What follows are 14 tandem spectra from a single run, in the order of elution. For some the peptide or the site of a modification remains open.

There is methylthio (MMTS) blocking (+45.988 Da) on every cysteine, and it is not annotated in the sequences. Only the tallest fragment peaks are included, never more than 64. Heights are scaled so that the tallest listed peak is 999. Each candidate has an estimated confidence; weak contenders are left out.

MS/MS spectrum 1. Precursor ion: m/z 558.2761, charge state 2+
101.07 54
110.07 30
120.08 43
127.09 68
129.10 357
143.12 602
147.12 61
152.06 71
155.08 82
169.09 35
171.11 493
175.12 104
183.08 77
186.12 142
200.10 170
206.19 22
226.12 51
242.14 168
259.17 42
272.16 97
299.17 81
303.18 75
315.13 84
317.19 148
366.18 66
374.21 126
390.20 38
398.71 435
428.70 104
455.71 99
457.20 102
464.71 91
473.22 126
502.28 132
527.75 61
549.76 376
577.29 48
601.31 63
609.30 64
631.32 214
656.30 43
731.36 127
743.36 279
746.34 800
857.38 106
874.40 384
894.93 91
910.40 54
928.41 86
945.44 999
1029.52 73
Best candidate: AVAQDEQAQR
How sure: confident, 99%
Labelled peaks: 101.07: imm. Q, 175.12: y1, 200.10: internal AQ, 299.17: internal VAQ, 303.18: y2, 315.13: internal AQD, 374.21: y3, 428.70: y7-H2O++, 464.71: y8-NH3++, 473.22: y8++, 502.28: y4, 549.76: precursor-NH3++, 631.32: y5, 746.34: y6, 857.38: y7-NH3, 874.40: y7, 928.41: y8-NH3, 945.44: y8

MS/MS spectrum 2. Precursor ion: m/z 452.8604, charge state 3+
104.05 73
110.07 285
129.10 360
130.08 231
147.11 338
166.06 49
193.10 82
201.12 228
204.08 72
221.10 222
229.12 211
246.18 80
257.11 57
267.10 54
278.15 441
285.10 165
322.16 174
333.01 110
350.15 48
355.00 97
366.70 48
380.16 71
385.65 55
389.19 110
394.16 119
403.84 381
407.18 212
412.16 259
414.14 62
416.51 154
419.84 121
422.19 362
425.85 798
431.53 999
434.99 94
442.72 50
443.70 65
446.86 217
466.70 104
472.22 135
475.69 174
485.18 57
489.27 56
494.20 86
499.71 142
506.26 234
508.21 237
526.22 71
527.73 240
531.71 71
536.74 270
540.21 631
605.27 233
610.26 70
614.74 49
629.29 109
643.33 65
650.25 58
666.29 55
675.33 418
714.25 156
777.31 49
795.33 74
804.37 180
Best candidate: M[Oxidation]HEANDHVEMK
How sure: confident, 99%
Labelled peaks: 104.05: imm. M, 110.07: imm. H, 147.11: y1, 221.10: b2-CH4SO, 257.11: a2, 278.15: y2, 285.10: b2, 322.16: y5++, 350.15: b3-CH4SO, 389.19: y3-H2O, 414.14: b3, 431.53: precursor-CH4SO+++, 446.86: precursor-H2O+++, 466.70: b8-H2O++, 472.22: y8++, 475.69: b8++, 485.18: b4, 506.26: y4, 527.73: y9-H2O++, 531.71: b9-NH3++, 536.74: y9++, 540.21: b9++, 605.27: y10++, 643.33: y5, 650.25: b6-CH4SO, 714.25: b6

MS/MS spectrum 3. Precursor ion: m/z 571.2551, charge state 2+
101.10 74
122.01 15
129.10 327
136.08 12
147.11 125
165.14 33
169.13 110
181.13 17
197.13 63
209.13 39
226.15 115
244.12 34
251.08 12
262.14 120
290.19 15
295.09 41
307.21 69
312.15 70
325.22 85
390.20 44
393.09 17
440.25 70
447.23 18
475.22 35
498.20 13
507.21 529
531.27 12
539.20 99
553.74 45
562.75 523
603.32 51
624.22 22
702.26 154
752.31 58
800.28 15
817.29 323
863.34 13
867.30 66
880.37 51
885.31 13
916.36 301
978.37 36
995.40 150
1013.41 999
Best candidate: KPVDYCQDK
How sure: confident, 99%
Labelled peaks: 129.10: y1-H2O, 136.08: imm. Y, 147.11: y1, 169.13: internal PV-CO, 197.13: internal PV, 209.13: b2-NH3, 262.14: y2, 307.21: b3-H2O, 390.20: y3, 393.09: internal CQD, 440.25: b4, 475.22: internal PVDY, 498.20: b8++, 507.21: y8++, 539.20: y4, 562.75: precursor-NH3++, 603.32: b5, 624.22: internal PVDYC, 702.26: y5, 752.31: b6, 817.29: y6, 863.34: b7-NH3, 880.37: b7, 916.36: y7, 978.37: b8-NH3, 995.40: b8, 1013.41: y8

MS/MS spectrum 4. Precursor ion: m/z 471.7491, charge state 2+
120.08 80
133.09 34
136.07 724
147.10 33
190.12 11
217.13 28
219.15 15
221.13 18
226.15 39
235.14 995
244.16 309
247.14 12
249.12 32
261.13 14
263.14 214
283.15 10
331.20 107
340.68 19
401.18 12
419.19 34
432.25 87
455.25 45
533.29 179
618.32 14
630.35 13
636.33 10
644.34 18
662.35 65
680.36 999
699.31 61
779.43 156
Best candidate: YVFTTSPK
How sure: confident, 99%
Labelled peaks: 120.08: imm. F, 136.07: imm. Y, 219.15: internal VF-CO, 226.15: y2-H2O, 235.14: a2, 244.16: y2, 247.14: internal VF, 249.12: internal FT, 263.14: b2, 331.20: y3, 340.68: y6++, 432.25: y4, 533.29: y5, 662.35: y6-H2O, 680.36: y6, 779.43: y7

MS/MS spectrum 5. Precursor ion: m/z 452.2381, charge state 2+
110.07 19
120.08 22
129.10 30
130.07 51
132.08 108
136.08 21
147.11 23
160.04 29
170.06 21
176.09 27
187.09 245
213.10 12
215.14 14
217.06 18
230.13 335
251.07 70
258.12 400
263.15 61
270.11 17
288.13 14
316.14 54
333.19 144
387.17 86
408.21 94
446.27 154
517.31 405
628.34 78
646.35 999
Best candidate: WAEQLTR
How sure: leaning, 65%
Labelled peaks: 215.14: internal LT, 230.13: a2, 258.12: b2, 387.17: b3, 517.31: y4, 628.34: y5-H2O, 646.35: y5

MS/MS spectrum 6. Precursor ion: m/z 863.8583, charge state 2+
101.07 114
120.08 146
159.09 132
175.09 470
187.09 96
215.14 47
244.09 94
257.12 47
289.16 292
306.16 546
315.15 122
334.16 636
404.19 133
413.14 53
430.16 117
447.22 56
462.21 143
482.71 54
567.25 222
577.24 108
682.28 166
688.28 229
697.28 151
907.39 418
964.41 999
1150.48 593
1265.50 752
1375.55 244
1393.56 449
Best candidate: FWQDGEGPQDYDGGR
How sure: confident, 99%
Labelled peaks: 101.07: imm. Q, 120.08: imm. F, 159.09: imm. W, 244.09: internal QD, 289.16: y3, 306.16: a2, 315.15: internal WQ, 334.16: b2, 404.19: y4, 462.21: b3, 482.71: y9++, 567.25: y5, 577.24: b4, 682.28: y6, 688.28: y13-H2O++, 697.28: y13++, 907.39: y8, 964.41: y9, 1150.48: y11, 1265.50: y12, 1375.55: y13-H2O, 1393.56: y13

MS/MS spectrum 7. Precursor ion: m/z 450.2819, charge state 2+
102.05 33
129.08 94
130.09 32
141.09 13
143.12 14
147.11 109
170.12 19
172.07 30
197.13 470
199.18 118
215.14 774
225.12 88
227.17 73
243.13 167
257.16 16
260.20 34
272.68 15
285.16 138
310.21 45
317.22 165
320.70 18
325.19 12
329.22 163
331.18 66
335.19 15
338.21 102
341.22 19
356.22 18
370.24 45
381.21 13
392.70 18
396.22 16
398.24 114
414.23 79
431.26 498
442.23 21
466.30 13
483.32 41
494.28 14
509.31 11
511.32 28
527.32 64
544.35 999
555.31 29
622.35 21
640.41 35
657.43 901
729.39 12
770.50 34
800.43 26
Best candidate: EIILNGIK
How sure: confident, 99%
Labelled peaks: 102.05: a1, 130.09: y1-NH3, 147.11: y1, 172.07: internal NG, 215.14: a2, 225.12: b2-H2O, 243.13: b2, 260.20: y2, 272.68: y5++, 285.16: internal LNG, 317.22: y3, 329.22: y6++, 338.21: b3-H2O, 341.22: internal ILN, 356.22: b3, 398.24: internal ILNG, 414.23: y4-NH3, 431.26: y4, 527.32: y5-NH3, 544.35: y5, 622.35: b6-H2O, 640.41: y6-NH3, 657.43: y6

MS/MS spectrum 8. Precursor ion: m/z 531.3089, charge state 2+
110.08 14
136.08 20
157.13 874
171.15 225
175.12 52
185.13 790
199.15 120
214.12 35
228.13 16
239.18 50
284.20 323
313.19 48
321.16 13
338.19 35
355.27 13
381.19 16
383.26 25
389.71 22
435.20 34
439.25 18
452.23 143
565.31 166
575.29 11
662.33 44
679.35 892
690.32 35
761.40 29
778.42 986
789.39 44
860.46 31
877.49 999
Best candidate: AIVVNINYR
How sure: confident, 99%
Labelled peaks: 136.08: imm. Y, 157.13: a2, 171.15: internal VV-CO, 175.12: y1, 185.13: b2, 199.15: internal VV, 228.13: internal NI, 284.20: b3, 313.19: internal VVN, 321.16: y2-NH3, 338.19: y2, 355.27: a4, 383.26: b4, 389.71: y6++, 435.20: y3-NH3, 439.25: y7++, 452.23: y3, 565.31: y4, 662.33: y5-NH3, 679.35: y5, 761.40: y6-NH3, 778.42: y6, 860.46: y7-NH3, 877.49: y7

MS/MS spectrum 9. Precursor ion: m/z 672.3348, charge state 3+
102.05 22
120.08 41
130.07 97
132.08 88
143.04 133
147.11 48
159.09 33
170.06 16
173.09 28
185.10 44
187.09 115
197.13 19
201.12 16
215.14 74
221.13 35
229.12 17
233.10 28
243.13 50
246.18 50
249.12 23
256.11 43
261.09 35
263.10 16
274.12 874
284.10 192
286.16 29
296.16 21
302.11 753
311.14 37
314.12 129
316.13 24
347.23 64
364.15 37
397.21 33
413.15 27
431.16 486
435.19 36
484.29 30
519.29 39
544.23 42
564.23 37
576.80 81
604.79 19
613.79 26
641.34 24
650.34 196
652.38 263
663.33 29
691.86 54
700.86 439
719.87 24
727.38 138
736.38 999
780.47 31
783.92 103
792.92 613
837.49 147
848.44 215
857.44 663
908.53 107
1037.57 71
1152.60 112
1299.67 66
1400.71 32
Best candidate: DWEIATFDEAGKPAHTVK
How sure: confident, 99%
Labelled peaks: 102.05: imm. E, 120.08: imm. F, 147.11: y1, 159.09: imm. W, 173.09: internal AT, 201.12: internal TV, 215.14: internal EI-CO, 221.13: internal TF-CO, 243.13: internal EI, 246.18: y2, 249.12: internal TF, 263.10: internal FD, 274.12: a2, 284.10: b2-H2O, 302.11: b2, 347.23: y3, 364.15: internal TFD, 413.15: b3-H2O, 431.16: b3, 435.19: internal ATFD, 484.29: y4, 519.29: y10++, 576.80: y11++, 641.34: y12-H2O++, 650.34: y12++, 652.38: y6, 691.86: y13-H2O++, 700.86: y13++, 727.38: y14-H2O++, 736.38: y14++, 780.47: y7, 783.92: y15-H2O++, 792.92: y15++, 837.49: y8, 848.44: y16-H2O++, 857.44: y16++, 908.53: y9, 1037.57: y10, 1152.60: y11, 1299.67: y12, 1400.71: y13

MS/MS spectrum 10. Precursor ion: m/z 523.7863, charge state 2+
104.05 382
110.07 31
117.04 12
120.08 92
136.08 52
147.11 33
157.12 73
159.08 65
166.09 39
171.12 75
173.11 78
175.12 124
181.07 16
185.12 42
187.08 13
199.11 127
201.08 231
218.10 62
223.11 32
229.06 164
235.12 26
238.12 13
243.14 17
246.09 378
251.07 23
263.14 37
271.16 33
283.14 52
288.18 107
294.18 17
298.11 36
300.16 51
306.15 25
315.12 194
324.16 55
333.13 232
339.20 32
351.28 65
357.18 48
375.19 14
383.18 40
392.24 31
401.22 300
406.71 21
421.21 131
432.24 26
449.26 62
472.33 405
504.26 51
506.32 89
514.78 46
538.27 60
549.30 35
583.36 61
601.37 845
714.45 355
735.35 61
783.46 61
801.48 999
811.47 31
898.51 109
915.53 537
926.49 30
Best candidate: MNSLEALLR
How sure: confident, 99%
Labelled peaks: 104.05: imm. M, 175.12: y1, 218.10: a2, 229.06: b2-NH3, 243.14: internal LE, 246.09: b2, 315.12: b3-H2O, 392.24: y7-H2O++, 449.26: y8-H2O++, 472.33: y4, 514.78: precursor-H2O++, 583.36: y5-H2O, 601.37: y5, 714.45: y6, 801.48: y7, 915.53: y8

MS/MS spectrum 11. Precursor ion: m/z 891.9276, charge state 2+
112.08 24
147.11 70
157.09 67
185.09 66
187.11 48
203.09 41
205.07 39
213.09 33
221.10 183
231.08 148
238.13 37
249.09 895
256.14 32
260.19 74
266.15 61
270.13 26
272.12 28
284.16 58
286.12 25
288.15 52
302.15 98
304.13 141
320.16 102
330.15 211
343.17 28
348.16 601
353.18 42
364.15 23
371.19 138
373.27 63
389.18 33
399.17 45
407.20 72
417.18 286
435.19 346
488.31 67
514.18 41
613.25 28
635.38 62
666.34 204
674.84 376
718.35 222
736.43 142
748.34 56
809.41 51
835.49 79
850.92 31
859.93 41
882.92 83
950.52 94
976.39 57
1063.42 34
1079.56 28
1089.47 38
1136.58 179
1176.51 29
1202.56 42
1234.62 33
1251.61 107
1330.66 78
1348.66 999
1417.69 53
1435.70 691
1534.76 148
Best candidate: M[Oxidation]TVSPDGEDVTFDLLK
How sure: confident, 99%
Labelled peaks: 147.11: y1, 185.09: b2-CH4SO, 187.11: internal VS, 213.09: internal PD, 221.10: a2, 231.08: b2-H2O, 249.09: b2, 284.16: b3-CH4SO, 320.16: a3, 330.15: b3-H2O, 348.16: b3, 364.15: internal TFD, 371.19: b4-CH4SO, 407.20: a4, 417.18: b4-H2O, 435.19: b4, 488.31: y4, 613.25: internal PDGEDV, 635.38: y5, 674.84: y12++, 718.35: y13++, 736.43: y6, 809.41: y15-H2O++, 835.49: y7, 859.93: precursor-CH4SO++, 882.92: precursor-H2O++, 950.52: y8, 1079.56: y9, 1136.58: y10, 1251.61: y11, 1330.66: y12-H2O, 1348.66: y12, 1417.69: y13-H2O, 1435.70: y13, 1534.76: y14

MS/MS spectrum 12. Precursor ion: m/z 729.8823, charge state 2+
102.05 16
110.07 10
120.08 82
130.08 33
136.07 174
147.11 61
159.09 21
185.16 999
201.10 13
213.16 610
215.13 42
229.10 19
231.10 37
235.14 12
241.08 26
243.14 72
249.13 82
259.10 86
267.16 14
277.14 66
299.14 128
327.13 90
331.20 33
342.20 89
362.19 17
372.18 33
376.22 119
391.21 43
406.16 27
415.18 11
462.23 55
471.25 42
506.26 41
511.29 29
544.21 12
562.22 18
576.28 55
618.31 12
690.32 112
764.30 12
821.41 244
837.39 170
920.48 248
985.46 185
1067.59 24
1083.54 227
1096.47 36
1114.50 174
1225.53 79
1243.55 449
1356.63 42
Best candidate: VLYYVSEVDMLK
How sure: confident, 98%
Labelled peaks: 102.05: imm. E, 136.07: imm. Y, 147.11: y1, 185.16: a2, 213.16: b2, 299.14: internal YY-CO, 327.13: internal YY, 376.22: b3, 506.26: y4, 821.41: y7, 920.48: y8, 1083.54: y9

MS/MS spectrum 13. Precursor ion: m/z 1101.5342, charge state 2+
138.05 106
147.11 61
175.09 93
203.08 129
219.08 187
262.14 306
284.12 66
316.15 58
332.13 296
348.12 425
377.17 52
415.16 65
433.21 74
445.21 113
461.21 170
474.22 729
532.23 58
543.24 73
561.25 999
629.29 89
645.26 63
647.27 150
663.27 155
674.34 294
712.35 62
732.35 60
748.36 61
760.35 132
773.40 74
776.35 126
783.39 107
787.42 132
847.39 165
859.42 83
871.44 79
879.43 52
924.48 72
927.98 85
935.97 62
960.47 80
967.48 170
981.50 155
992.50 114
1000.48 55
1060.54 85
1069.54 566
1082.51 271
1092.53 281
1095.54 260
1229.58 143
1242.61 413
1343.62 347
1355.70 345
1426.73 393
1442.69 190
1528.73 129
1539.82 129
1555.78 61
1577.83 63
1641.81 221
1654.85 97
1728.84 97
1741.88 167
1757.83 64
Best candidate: AM[Oxidation]ELSDLALFNGHLISPDDK
How sure: fairly confident, 90%
Labelled peaks: 147.11: y1, 219.08: b2, 262.14: y2, 284.12: b3-CH4SO, 316.15: internal LSD, 348.12: b3, 377.17: y3, 433.21: a4, 461.21: b4, 474.22: y4, 543.24: y5-H2O, 561.25: y5, 645.26: b6-H2O, 663.27: b6, 674.34: y6, 712.35: b7-CH4SO, 748.36: a7, 776.35: b7, 783.39: b8-CH4SO, 787.42: y7, 847.39: b8, 871.44: y16++, 924.48: y8, 927.98: y17++, 960.47: b9, 981.50: y9, 992.50: y18++, 1069.54: precursor-CH4SO++, 1092.53: precursor-H2O++, 1095.54: y10, 1242.61: y11, 1355.70: y12, 1426.73: y13, 1528.73: b14, 1539.82: y14, 1577.83: b15-CH4SO, 1654.85: y15, 1741.88: y16

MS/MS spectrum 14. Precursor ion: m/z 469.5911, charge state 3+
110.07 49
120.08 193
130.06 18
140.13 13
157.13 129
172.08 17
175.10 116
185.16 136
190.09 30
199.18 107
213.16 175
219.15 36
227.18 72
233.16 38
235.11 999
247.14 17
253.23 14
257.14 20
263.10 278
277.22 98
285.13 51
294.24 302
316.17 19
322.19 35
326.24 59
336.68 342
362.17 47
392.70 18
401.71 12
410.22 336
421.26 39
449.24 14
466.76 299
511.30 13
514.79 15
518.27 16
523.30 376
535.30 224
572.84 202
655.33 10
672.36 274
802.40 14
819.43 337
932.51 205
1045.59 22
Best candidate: DFVLLFHNVFR
How sure: confident, 99%
Labelled peaks: 110.07: imm. H, 120.08: imm. F, 185.16: internal VL-CO, 199.18: internal LL-CO, 213.16: internal VL, 219.15: internal FV-CO, 227.18: internal LL, 235.11: a2, 247.14: internal FV, 257.14: internal FH-CO, 263.10: b2, 285.13: internal FH, 322.19: y2, 326.24: internal VLL, 336.68: y5++, 362.17: b3, 401.71: y6-NH3++, 410.22: y6++, 421.26: y3, 466.76: y7++, 514.79: y8-NH3++, 518.27: y4-NH3, 523.30: y8++, 535.30: y4, 572.84: y9++, 655.33: y5-NH3, 672.36: y5, 802.40: y6-NH3, 819.43: y6, 932.51: y7, 1045.59: y8

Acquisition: The sample was taken from Heligmosomoides polygyrus bakeri. Conditions of this sample: material: excretory-secretory products; time: L4 stage (6 days post infection). The protein sample was treated with trypsin for digestion. Instrument = LTQ Orbitrap Elite.